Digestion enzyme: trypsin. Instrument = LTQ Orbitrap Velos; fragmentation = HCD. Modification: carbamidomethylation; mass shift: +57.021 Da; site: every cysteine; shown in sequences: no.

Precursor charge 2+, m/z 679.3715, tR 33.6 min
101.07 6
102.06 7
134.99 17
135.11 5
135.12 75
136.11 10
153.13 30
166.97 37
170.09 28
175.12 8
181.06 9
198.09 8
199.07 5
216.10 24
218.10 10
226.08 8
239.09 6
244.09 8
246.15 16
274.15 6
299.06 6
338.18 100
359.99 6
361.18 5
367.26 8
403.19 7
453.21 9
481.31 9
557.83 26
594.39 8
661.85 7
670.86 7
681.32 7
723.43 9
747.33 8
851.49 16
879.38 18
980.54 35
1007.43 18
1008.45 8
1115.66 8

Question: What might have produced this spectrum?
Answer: NEK[Label:13C(6)]EQELNTLK[Label:13C(6)]
Estimated confidence: 0.99
Other candidates: nothing close

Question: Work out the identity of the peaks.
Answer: 153.13 y1, 367.26 y3, 481.31 y4, 594.39 y5, 723.43 y6, 851.49 y7, 980.54 y8, 557.83 y9^2, 244.09 b2, 135.12 y1-18, 136.11 y1-17, 226.08 b2-18, 361.18 b3-17, 747.33 b6-17, 216.10 a2, 670.86 precursor-17^2, 101.07 immonium Q, 102.06 immonium E